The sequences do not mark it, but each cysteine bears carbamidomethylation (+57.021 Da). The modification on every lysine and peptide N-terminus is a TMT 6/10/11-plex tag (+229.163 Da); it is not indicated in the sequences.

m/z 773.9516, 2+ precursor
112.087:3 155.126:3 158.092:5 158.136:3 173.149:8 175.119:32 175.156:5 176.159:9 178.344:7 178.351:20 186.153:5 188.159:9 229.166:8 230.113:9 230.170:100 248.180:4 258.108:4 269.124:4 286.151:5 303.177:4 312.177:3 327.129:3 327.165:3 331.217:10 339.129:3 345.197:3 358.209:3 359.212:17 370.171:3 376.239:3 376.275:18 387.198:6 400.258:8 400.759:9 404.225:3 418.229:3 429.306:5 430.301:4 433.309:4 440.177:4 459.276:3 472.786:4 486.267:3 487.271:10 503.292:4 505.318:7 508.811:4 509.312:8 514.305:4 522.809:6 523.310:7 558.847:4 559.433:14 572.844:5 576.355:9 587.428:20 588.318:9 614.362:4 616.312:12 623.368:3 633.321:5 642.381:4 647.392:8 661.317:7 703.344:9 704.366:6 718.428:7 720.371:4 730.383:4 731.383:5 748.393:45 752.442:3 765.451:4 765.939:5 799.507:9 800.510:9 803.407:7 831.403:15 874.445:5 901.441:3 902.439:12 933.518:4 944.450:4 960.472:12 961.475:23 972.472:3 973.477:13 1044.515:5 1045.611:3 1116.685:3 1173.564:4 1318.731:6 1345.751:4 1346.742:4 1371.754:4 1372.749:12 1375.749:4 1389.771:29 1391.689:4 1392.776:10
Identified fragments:
175.119,y1 +R
303.177,y2 +Q
404.225,y3 +T
503.292,y4 +V
748.393,y7 +GST
960.472,y9 +PD
587.428,b1 +K
799.507,b3 +PD
522.809,b6++ +GST
158.092,y1-NH3
286.151,y2-NH3
387.198,y3-NH3
486.267,y4-NH3
730.383,y7-H2O
559.433,a1
112.087,immonium R-NH3
230.170,cleaved tag
523.310,b6++ isotope
800.510,b3 isotope
Candidate: KPDGSTVTQR - 99%
Modifications: only the fixed ones
Calculated monoisotopic mass: 1545.8881 Da
Mass error: +0.4 ppm
Share of listed intensity explained: 35%
Cleavages seen: 6 of 9
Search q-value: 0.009
Order taken from the database: P2-D3, G4-T6
Probable second peptide in the scan: EQESQAAAEK (2+), giving y1 376.275, b2 487.271, y2 505.318, y3 576.355, b3 616.312, y4 647.392, b4 703.344, y5 718.428, b5 831.403, b6 902.439, y7 933.518, b7 973.477, b8 1044.515, b9 1173.564

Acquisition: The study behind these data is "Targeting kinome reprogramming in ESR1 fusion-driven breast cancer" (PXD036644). Species in the dataset: Homo sapiens and Mus musculus. The sample: material: patient-derived xenograft tumor; clinical group: ER-positive breast cancer; fraction: 05. The proteins were cleaved with trypsin. MS2 spectra: HCD, acquired on LTQ Orbitrap.